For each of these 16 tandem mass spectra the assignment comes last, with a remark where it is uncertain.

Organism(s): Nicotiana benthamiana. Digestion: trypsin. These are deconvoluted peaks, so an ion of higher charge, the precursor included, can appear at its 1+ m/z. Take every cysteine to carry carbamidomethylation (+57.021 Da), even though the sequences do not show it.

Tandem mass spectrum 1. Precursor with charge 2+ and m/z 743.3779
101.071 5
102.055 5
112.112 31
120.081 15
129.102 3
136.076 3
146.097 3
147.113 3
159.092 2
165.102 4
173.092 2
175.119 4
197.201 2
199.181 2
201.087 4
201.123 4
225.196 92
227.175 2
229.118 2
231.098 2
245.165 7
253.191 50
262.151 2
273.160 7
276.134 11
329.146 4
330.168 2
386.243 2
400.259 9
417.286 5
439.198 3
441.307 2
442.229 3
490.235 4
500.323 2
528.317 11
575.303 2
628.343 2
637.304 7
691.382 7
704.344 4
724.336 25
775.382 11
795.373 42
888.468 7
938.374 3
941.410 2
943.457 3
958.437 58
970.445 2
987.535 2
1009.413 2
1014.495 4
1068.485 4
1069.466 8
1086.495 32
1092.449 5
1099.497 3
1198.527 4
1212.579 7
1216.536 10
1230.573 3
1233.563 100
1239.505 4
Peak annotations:
Imm-Q	101.071
a1	112.112
Imm-F	120.081
Imm-Y	136.076
y1	175.119
a2	225.196
b2	253.191
y2	262.151
internal FQ	276.134
b3	400.259
internal FQY	439.198
y4	490.235
a4	500.323
b4	528.317
y5	637.304
b5	691.382
y6	724.336
y7	795.373
y8-NH3	941.410
y8	958.437
y9-H2O	1068.485
y9-NH3	1069.466
y9	1086.495
y10-NH3	1216.536
y10	1233.563
Candidates:
  (+26)-LIFQYASFNNSR: 0.85
  anything else: 0.15
Calculated mass: 1484.7412 Da
Error: +0.0 ppm

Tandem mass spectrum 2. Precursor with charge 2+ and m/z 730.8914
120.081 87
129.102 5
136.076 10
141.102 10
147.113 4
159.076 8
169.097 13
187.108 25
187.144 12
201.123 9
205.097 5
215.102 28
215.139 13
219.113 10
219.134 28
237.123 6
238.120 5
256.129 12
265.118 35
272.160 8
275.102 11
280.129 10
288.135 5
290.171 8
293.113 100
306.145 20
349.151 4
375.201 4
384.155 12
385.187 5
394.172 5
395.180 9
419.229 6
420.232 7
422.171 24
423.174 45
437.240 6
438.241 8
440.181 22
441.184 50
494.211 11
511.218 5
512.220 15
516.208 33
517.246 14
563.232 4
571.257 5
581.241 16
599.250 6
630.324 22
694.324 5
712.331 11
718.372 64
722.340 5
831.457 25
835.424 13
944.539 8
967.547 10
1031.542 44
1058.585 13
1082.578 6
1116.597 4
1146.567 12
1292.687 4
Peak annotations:
Imm-F	120.081
y1-H2O	129.102
a2	141.102
y1	147.113
b2	169.097
y2-NH3	201.123
b3-H2O	238.120
b3	256.129
y3-NH3	272.160
internal ASF-H2O	288.135
internal ASF	306.145
internal SFN	349.151
internal FNI	375.201
b4-H2O	385.187
b5	517.246
b6	630.324
y8	718.372
y9	831.457
y10	944.539
y11	1058.585
y13	1292.687
Candidates:
  (+26)-AASFNIIPSSTGAAK: 0.85
  anything else: 0.15
Calculated mass: 1459.7671 Da
Error: +0.8 ppm

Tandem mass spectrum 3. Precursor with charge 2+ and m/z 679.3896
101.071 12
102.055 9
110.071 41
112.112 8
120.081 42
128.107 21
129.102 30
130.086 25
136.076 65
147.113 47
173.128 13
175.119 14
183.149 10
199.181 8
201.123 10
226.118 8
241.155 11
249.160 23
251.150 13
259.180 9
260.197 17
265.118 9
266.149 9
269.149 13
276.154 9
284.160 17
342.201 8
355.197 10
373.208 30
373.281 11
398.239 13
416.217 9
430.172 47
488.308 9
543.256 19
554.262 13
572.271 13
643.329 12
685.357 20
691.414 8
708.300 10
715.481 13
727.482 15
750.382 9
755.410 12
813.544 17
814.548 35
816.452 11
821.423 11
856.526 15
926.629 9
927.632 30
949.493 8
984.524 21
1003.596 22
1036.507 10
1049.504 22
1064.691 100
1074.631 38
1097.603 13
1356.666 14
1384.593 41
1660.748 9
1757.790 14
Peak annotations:
Imm-Q	101.071
a1	102.055
y1-H2O	129.102
y1-NH3	130.086
y1	147.113
y2	260.197
y3	373.281
b4	543.256
y7	814.548
b8	984.524
b9	1097.603
Candidates:
  ERQEIISQIIK picked at isotope +1: 0.15
  ERQEIISQILK picked at isotope +1: 0.15
  anything else: 0.70
Leucine and isoleucine cannot be told apart here.

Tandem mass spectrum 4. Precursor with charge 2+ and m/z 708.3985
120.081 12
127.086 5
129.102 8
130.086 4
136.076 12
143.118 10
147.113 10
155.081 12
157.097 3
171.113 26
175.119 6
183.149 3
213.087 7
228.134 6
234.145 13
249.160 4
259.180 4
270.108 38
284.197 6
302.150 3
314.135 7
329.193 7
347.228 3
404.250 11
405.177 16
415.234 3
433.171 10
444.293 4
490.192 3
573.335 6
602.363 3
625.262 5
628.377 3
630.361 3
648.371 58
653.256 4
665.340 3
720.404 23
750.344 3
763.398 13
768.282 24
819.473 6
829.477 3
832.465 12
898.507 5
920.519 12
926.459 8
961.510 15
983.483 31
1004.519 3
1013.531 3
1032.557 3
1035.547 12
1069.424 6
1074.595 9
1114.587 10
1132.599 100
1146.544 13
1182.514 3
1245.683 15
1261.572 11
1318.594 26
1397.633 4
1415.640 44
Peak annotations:
Imm-F	120.081
a2	143.118
b2	171.113
y1	175.119
b3	284.197
internal PDT	314.135
y4	444.293
y5	573.335
y6	720.404
y7	819.473
y8	920.519
y9	1035.547
y10-H2O	1114.587
y10	1132.599
y11	1245.683
Candidates:
  AVLPDTVFEAVVR: 0.99
Calculated mass: 1414.7820 Da
Error: +0.3 ppm

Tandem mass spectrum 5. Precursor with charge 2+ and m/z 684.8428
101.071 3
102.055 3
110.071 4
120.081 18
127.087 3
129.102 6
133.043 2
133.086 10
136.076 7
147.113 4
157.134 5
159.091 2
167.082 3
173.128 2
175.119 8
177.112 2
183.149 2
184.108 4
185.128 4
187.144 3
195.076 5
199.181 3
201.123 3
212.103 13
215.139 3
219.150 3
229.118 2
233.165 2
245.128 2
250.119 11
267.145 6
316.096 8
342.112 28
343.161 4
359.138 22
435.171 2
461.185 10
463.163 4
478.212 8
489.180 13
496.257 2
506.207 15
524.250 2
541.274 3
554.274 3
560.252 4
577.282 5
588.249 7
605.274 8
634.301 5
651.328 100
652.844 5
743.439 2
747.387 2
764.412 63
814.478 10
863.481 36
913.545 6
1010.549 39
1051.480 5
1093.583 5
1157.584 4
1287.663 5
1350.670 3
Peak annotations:
Imm-Q	101.071
Imm-F	120.081
a1	127.087
y1	175.119
a2	184.108
b2-NH3	195.076
b2	212.103
internal PF	245.128
b3-NH3	342.112
b3	359.138
a4	478.212
b4-NH3	489.180
b4	506.207
b5-CH4SO	541.274
y4	554.274
a5	577.282
b5-NH3	588.249
b5	605.274
y5-NH3	634.301
y5	651.328
precursor-CH4SO(2+)	652.844
y6-NH3	747.387
y6	764.412
y7	863.481
y8	1010.549
y9-CH4SO	1093.583
y9	1157.584
Candidates:
  (+26)-QGM(ox)FVIPFMTR: 0.85
  anything else: 0.15
Calculated mass: 1367.6730 Da
Error: -1.4 ppm

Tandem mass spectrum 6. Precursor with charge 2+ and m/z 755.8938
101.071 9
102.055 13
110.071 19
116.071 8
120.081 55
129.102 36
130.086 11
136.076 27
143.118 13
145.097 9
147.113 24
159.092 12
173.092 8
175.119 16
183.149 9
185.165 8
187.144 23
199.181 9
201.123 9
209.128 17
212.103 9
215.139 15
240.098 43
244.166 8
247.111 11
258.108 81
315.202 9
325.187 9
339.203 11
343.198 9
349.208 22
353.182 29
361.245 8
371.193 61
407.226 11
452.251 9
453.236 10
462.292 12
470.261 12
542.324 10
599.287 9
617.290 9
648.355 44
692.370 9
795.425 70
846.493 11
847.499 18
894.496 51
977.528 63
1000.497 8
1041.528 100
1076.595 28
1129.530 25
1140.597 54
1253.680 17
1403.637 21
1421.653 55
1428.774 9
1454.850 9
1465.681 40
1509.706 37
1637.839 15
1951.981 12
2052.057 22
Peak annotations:
Imm-E	102.055
a1	116.071
Imm-F	120.081
y1-H2O	129.102
y1-NH3	130.086
y1	147.113
internal IT-CO	187.144
internal IT	215.139
b2-H2O	240.098
internal VM(ox)	247.111
b2	258.108
a3	343.198
y3	349.208
b3-H2O	353.182
b3	371.193
b4-H2O	452.251
b4-NH3	453.236
y4	462.292
b4	470.261
b5-H2O	599.287
b5	617.290
y6	648.355
y7	795.425
y8	894.496
y9-CH4SO	977.528
y9	1041.528
y10-CH4SO	1076.595
y10	1140.597
y11	1253.680
Candidates:
  (ac)-TNLVM(ox)VFGEITTK: 0.45
  anything else: 0.55

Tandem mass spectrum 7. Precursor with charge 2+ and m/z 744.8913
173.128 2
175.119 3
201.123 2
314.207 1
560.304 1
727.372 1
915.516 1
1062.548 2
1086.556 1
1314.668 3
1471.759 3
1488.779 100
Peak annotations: -
Candidates: unassigned

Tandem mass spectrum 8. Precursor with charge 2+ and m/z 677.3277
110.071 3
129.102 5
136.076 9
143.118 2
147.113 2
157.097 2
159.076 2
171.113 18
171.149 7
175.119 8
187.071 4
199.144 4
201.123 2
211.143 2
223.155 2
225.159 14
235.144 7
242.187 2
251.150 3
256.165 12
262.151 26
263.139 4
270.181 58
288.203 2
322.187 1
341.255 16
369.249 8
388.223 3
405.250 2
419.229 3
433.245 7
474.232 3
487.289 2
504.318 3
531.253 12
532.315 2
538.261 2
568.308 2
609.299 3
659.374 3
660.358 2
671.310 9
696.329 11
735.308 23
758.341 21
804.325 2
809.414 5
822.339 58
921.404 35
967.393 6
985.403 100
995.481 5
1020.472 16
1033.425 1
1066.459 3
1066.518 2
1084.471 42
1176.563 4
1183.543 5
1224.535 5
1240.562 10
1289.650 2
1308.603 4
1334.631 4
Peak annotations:
internal GV-CO	129.102
Imm-Y	136.076
a2	143.118
internal GV	157.097
b2	171.113
internal VV-CO	171.149
y1	175.119
internal VV	199.144
internal VY-CO	235.144
a3	242.187
internal GVV	256.165
y2	262.151
internal VY	263.139
b3	270.181
a4	341.255
b4	369.249
internal GVVY	419.229
y4	474.232
a5	504.318
y5	531.253
b5	532.315
y7-CH4SO	671.310
y7	735.308
y8-CH4SO	758.341
y8-H2O	804.325
y8	822.339
y9-CH4SO	921.404
y9-H2O	967.393
y9	985.403
y10-CH4SO	1020.472
y10-H2O	1066.459
y10	1084.471
y12-CH4SO	1176.563
y11	1183.543
y12	1240.562
Candidates:
  IGVVYSGM(ox)GPDSR: 0.99
Calculated mass: 1352.6395 Da
Error: +1.0 ppm

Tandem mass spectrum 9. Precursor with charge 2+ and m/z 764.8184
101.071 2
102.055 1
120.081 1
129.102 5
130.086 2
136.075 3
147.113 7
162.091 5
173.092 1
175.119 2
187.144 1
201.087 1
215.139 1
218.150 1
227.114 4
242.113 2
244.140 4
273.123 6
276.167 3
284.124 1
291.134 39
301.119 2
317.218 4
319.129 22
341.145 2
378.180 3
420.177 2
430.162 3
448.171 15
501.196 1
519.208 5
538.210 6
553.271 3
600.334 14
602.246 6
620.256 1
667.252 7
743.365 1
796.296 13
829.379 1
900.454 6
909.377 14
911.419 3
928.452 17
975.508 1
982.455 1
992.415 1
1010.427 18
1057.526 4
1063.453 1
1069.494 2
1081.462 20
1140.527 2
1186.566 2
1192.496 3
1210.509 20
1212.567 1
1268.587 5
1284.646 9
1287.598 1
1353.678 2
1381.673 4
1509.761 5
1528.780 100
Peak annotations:
Imm-E	102.055
y1-H2O	129.102
y1-NH3	130.086
Imm-Y	136.075
y1	147.113
internal AT	173.092
internal TL-CO	187.144
internal EA	201.087
internal TL	215.139
y2	218.150
a2	291.134
b2-H2O	301.119
b2	319.129
y3	378.180
a3	420.177
b3-H2O	430.162
b3	448.171
b4-H2O	501.196
b4	519.208
y4	538.210
b5-H2O	602.246
b5	620.256
y5	667.252
y6	796.296
y7	909.377
y8-H2O	992.415
y8	1010.427
y9-H2O	1063.453
y9	1081.462
y10-H2O	1192.496
y10	1210.509
Candidates:
  (+26)-EYEATLEECCAK: 0.80
  anything else: 0.20

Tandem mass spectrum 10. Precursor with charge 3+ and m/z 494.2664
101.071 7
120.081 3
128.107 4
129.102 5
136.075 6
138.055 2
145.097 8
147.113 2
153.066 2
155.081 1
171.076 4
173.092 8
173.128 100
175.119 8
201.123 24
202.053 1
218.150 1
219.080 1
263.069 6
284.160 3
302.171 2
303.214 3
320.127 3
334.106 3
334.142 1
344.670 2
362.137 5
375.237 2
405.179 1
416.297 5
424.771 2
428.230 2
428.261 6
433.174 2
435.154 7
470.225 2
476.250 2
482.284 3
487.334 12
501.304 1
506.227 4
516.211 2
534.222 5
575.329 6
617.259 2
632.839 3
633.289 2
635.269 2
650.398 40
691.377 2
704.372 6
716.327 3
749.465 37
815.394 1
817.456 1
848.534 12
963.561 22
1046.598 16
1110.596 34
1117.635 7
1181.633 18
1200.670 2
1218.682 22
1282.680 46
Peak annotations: -
Candidates: unidentified

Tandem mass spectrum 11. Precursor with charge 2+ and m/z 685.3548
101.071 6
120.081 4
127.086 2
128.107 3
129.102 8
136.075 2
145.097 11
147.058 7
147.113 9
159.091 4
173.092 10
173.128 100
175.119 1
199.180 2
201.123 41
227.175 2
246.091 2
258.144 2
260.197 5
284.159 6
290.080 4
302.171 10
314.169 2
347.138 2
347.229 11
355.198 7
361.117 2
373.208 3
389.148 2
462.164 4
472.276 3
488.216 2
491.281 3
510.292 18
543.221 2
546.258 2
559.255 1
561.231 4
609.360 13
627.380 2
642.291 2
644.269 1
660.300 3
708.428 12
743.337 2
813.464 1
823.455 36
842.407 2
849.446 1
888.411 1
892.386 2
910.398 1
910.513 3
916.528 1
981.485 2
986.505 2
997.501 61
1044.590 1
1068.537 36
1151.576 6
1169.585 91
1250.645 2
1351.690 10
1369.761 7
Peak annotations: -
Candidates: unidentified

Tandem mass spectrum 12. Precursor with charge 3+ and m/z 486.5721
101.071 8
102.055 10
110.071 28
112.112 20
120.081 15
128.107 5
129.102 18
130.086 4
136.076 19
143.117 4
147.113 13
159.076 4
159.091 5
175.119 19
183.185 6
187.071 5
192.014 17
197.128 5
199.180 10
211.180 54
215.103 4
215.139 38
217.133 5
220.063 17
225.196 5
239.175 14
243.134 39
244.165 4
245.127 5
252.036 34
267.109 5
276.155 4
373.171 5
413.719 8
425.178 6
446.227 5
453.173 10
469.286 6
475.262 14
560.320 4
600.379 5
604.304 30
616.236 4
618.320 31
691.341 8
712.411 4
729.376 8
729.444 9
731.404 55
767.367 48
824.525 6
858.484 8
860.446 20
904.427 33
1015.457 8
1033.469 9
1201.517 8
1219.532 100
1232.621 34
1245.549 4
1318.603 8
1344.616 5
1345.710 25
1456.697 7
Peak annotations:
Imm-Q	101.071
Imm-E	102.055
Imm-H	110.071
a1	112.112
Imm-Y	136.076
internal GE-CO	159.076
y1	175.119
internal GE	187.071
a2	211.180
b2	239.175
internal EH	267.109
internal GEEH	453.173
y4	475.262
y5	604.304
b6	691.341
y6	767.367
y7	904.427
y8-H2O	1015.457
y8	1033.469
y10-H2O	1201.517
y10	1219.532
y11	1318.603
Candidates:
  (+26)-IVGEEHYETAQR: 0.55
  anything else: 0.45

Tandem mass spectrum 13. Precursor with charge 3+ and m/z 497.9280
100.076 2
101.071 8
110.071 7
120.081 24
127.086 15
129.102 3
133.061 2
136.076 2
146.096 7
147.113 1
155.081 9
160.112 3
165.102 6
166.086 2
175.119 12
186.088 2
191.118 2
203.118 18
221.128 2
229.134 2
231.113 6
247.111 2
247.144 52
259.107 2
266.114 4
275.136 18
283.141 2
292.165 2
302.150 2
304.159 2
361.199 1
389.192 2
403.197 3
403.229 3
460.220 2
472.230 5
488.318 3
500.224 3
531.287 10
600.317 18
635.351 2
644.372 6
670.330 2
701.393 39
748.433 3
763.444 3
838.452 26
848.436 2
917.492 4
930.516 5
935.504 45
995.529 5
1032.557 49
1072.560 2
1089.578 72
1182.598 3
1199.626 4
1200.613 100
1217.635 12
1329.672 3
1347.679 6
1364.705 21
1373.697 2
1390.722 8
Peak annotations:
a1	100.076
Imm-Q	101.071
Imm-H	110.071
Imm-F	120.081
internal GP-CO	127.086
internal GP	155.081
y1	175.119
internal QG	186.088
a2	247.144
b2	275.136
internal QGP	283.141
y2	304.159
internal GPPH	389.192
b3	403.197
y3	403.229
b4	460.220
y4	531.287
y11-H2O(2+)	600.317
y5	644.372
y6	701.393
y7	838.452
y8-H2O	917.492
y8	935.504
y9	1032.557
y10-NH3	1072.560
y10	1089.578
y11-H2O	1199.626
y11-NH3	1200.613
y11	1217.635
y12-NH3	1347.679
y12	1364.705
Candidates:
  (+26)-TFQGPPHGIQVER: 0.75
  anything else: 0.25

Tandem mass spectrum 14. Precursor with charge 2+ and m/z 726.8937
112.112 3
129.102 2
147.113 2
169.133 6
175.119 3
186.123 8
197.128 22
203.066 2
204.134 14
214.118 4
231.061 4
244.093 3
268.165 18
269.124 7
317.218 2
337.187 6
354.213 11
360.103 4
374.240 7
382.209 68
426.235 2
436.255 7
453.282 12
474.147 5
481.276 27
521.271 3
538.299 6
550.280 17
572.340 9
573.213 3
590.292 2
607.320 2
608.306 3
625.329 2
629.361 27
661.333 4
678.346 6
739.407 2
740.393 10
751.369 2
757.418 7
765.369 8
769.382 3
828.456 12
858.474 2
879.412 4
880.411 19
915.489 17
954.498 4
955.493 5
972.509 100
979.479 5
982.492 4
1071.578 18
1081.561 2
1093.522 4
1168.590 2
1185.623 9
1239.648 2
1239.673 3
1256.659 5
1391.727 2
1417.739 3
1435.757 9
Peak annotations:
a1	112.112
y1-H2O	129.102
y1	147.113
a2	169.133
y2-H2O	186.123
b2	197.128
y2	204.134
internal NV	214.118
b3	268.165
y3	317.218
a4	354.213
y4	374.240
b4	382.209
internal PTGLG	426.235
a5	453.282
b5	481.276
b6-NH3	521.271
b6	538.299
y6	572.340
b7-H2O	607.320
b7-NH3	608.306
b7	625.329
y7	629.361
y8-H2O	739.407
y8-NH3	740.393
y8	757.418
y9	828.456
y10	915.489
y11-H2O	954.498
y11	972.509
y12	1071.578
y13-NH3	1168.590
y13	1185.623
y14	1256.659
Candidates:
  (+26)-LGANVGSAQGPTGLGK: 0.85
  anything else: 0.15
Calculated mass: 1451.7732 Da
Error: -0.3 ppm

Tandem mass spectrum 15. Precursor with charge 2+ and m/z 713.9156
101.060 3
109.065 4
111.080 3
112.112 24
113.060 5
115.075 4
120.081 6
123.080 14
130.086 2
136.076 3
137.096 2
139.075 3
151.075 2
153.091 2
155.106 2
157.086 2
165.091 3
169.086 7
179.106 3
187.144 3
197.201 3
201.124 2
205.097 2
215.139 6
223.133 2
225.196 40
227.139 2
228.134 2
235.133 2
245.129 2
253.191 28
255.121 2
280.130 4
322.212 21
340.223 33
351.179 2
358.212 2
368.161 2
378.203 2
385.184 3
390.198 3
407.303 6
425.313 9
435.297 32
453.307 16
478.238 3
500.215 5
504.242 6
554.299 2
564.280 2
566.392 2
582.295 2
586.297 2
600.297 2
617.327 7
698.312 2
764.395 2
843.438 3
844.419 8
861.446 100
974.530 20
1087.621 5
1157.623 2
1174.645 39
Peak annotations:
a1	112.112
Imm-F	120.081
y1-NH3	130.086
internal LS	201.124
a2	225.196
internal LN	228.134
internal PF	245.129
b2	253.191
b3-H2O	322.212
b3	340.223
internal LPF	358.212
y3	390.198
a4	425.313
b4-H2O	435.297
b4	453.307
y4	504.242
b5	566.392
internal PFLNN	586.297
y5-NH3	600.297
y5	617.327
y6	764.395
y7-H2O	843.438
y7-NH3	844.419
y7	861.446
y8	974.530
y9	1087.621
y10-NH3	1157.623
y10	1174.645
Candidates:
  (+26)-ILSLLPFLNNEK: 0.85
  anything else: 0.15
Calculated mass: 1425.8232 Da
Error: -4.6 ppm

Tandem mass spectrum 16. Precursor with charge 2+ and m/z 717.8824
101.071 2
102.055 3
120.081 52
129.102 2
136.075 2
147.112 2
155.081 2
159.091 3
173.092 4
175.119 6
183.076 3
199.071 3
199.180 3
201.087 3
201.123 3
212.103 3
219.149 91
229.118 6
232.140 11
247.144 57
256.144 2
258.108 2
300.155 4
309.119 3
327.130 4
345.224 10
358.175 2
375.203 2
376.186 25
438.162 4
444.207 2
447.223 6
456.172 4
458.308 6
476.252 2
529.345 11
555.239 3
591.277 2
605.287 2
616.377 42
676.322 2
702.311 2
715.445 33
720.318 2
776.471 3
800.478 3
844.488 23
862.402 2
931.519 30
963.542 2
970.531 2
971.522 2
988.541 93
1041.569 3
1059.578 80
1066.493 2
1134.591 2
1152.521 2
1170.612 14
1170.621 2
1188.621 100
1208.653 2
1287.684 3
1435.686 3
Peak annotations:
Imm-E	102.055
Imm-F	120.081
internal Q(deam)A-CO	173.092
y1	175.119
internal Q(deam)A	201.087
internal VQ(deam)-CO	201.123
a2	219.149
internal VQ(deam)	229.118
y2	232.140
b2	247.144
internal Q(deam)AG	258.108
internal VQ(deam)A	300.155
y3	345.224
b3-H2O	358.175
b3	376.186
b4	447.223
y4	458.308
y5	529.345
b6	591.277
y6	616.377
b7-H2O	702.311
y7	715.445
b7	720.318
y8	844.488
y9	931.519
y10-H2O	970.531
y10-NH3	971.522
y10	988.541
y11-H2O	1041.569
y11	1059.578
y12-H2O	1170.612
y12	1188.621
y13	1287.684
Candidates:
  FVQ(deam)AGSEVSALLGR: 0.99
Calculated mass: 1433.7514 Da
Error: -0.8 ppm